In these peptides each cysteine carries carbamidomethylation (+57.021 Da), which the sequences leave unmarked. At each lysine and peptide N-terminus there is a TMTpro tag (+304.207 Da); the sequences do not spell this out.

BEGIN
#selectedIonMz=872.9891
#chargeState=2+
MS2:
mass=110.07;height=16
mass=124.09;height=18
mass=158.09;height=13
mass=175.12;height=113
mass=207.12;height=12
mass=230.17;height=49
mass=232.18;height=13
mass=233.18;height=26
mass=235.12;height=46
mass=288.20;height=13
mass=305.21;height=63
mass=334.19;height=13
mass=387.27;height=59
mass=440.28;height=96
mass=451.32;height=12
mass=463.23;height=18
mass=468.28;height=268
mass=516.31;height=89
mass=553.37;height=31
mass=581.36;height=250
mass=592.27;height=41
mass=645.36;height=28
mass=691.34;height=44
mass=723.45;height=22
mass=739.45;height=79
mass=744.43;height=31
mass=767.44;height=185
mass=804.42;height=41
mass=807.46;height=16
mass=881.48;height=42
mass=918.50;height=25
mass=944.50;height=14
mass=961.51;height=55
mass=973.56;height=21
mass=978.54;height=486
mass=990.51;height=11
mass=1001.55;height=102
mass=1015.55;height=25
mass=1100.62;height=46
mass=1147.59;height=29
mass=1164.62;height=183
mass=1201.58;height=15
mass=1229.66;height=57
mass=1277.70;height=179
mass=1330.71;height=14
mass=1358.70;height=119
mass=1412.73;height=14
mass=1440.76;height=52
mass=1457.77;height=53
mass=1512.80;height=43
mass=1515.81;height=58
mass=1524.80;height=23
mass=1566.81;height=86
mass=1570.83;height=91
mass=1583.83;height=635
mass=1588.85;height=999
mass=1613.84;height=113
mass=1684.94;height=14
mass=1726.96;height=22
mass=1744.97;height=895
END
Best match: YLWPHVEEVLR
Probability correct: 99%
PTMs: only the fixed ones
Elemental formula: C77[13C]7H126N18[15N]2O20
Cleavages seen: 10 of 10
Protein: Cytochrome b-c1 complex subunit 7 (LOC103067615, A0A9F2NWJ1)
Residues: 90-100
Organism: Python bivittatus
Measured neutral mass: 1743.964 Da
Order not shown by the fragments: none
Matched peaks: 110.07: imm(H), 158.09: y1-NH3, 175.12: y1, 207.12: int(PH-CO), 235.12: int(PH), 288.20: y2, 305.21: intact tag, 334.19: int(PHV), 387.27: y3, 440.28: a1, 463.23: int(PHVE), 468.28: b1, 516.31: y4, 553.37: a2, 581.36: b2, 592.27: int(PHVEE), 645.36: y5, 691.34: int(PHVEEV), 739.45: a3, 744.43: y6, 767.44: b3, 881.48: y7, 961.51: y8-NH3, 973.56: a5, 978.54: y8, 1001.55: b5, 1100.62: b6, 1147.59: y9-NH3, 1164.62: y9, 1229.66: b7, 1277.70: y10, 1330.71: a8, 1358.70: b8, 1457.77: b9, 1744.97: precursor

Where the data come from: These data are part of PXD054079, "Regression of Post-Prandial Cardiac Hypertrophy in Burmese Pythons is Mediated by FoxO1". The specimen is from Python bivittatus. Experimental condition: material: heart ventricle tissue; mixed: pooled feeding timepoints (TMT multiplex). Enzyme: trypsin. Analysis was carried out on Q Exactive HF-X. These are deconvoluted peaks, so an ion of higher charge, the precursor included, can appear at its 1+ m/z.